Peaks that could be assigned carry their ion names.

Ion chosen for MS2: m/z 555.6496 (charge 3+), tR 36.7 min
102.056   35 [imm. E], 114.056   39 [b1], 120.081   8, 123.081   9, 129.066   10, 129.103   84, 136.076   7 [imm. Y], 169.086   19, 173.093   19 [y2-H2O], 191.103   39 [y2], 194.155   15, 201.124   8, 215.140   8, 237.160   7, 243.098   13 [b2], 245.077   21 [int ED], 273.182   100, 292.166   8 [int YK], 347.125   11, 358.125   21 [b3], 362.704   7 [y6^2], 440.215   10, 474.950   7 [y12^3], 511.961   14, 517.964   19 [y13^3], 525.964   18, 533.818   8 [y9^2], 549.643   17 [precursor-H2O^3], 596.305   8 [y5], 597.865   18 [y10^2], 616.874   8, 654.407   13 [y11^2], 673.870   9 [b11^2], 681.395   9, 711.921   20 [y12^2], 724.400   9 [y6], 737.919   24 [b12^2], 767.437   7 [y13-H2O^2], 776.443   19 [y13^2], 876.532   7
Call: (+42.01)-AEDIKTKIKNYKTA
Probability correct: 0.99
Modified residues: acetylation on the N-terminus | Elemental formula: C74H125N19O24 | Calculated mass: 1663.9145 Da | Mass error: +7.5 ppm | Share of listed intensity explained: 53% | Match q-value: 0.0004 | Species: Mus musculus | Observed mass: 1663.927 Da | Order not shown by the fragments: T6-I8, N10-Y11, T13-A14

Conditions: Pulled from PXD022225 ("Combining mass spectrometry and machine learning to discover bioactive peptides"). Material from Mus musculus was analysed. Sample details: material: brain; strain: C57BL/KS; genotype: Lepr db/+; health: lean control; time: age 15 weeks. Sample preparation did not include digestion with a protease. Precursor fragmentation: HCD.